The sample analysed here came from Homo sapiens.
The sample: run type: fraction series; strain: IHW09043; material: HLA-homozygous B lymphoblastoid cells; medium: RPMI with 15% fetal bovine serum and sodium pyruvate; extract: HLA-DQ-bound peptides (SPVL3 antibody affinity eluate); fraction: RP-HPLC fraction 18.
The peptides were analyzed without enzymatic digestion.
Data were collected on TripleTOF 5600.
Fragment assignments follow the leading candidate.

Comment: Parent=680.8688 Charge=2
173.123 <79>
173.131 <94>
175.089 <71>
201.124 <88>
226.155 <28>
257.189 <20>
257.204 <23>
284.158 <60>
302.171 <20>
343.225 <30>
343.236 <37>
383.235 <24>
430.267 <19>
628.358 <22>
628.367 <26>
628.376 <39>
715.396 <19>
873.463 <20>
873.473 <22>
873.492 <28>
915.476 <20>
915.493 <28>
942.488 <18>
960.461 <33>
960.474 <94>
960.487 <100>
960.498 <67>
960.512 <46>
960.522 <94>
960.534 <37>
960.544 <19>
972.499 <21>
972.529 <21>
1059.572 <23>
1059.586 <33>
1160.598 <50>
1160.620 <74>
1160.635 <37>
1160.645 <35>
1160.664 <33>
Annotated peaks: 343.236 = y3 +PKV, 430.267 = y4 +S, 628.367 = y6 +PT, 715.396 = y7 +S, 873.463 = y9 +SA, 960.498 = y10 +S, 1059.572 = y11 +V, 1160.620 = y12 +T, 201.124 = b2 +TV, 302.171 = b3 +T, 942.488 = y10-H2O, 284.158 = b3-H2O, 383.235 = b4-H2O, 173.131 = a2
Putative peptide: TVTVSSASPTSPKV - confident
Modifications: none; Molecular formula: C58H101N15O22; Monoisotopic mass: 1359.7246 Da; Precursor error: -1.1 ppm; Share of listed intensity explained: 36%; From protein: Immunoglobulin alpha-2 heavy chain (P0DOX2); Protein positions: 110-123; Protein's organism: Homo sapiens; Precursor neutral mass: 1359.723 Da